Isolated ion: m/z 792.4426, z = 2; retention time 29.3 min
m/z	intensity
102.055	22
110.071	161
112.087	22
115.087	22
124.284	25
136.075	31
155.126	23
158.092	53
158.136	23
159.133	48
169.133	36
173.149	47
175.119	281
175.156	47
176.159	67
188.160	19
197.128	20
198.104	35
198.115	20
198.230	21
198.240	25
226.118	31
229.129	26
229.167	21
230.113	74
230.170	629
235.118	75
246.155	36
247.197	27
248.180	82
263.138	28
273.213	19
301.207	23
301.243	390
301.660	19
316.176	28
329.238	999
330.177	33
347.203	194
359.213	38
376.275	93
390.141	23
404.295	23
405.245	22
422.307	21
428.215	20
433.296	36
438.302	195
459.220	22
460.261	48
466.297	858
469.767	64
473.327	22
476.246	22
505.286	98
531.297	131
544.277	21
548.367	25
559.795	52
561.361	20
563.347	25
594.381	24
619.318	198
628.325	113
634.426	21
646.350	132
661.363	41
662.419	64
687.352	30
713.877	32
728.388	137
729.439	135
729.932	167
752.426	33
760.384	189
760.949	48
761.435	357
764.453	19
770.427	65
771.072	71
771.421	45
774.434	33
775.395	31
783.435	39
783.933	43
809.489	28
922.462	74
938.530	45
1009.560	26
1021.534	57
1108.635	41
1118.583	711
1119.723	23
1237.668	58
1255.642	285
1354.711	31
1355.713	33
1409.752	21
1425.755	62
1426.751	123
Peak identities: 175.119 is y1 +R, 246.155 is y2 +A, 347.203 is y3 +T, 476.246 is y4 +E, 646.350 is y6 +AV, 775.395 is y7 +E, 922.462 is y8 +F, 1021.534 is y9 +V, 1118.583 is y10 +P, 559.795 is y10++, 1255.642 is y11 +H, 628.325 is y11++, 329.238 is b1 +[TMT6plex]-V, 466.297 is b2 +H, 563.347 is b3 +P, 662.419 is b4 +V, 809.489 is b5 +F, 938.530 is b6 +E, 469.767 is b6++, 1009.560 is b7 +A, 505.286 is b7++, 1108.635 is b8 +V, 1237.668 is b9 +E, 1409.752 is b11 +TA, 158.092 is y1-NH3, 229.129 is y2-NH3, 330.177 is y3-NH3, 459.220 is y4-NH3, 619.318 is y11-H2O++, 301.243 is a1, 438.302 is a2, 634.426 is a4, 783.435 is precursor-H2O++, 783.933 is precursor-NH3++, 169.133 is internal PV-CO, 197.128 is internal PV, 235.118 is internal HP, 544.277 is internal PVFEA, 102.055 is Imm-E, 110.071 is Imm-H, 112.087 is Imm-R-NH3, 230.170 is whole tag
Top hit: [TMT6plex]-VHPVFEAVETAR
Conf.: confident, 99%
PTMs: a TMT 6/10/11-plex tag on the N-terminus; Monoisotopic mass: 1582.8670 Da; Mass error: +2.3 ppm; Order not fixed by the main ion series: none

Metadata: Sample source (organism): Oceanidesulfovibrio marinus. Sample details: run type: fraction series; strain: CS1; material: cells. Proteins were proteolysed with trypsin. How were the spectra acquired? On Q Exactive Plus, using HCD.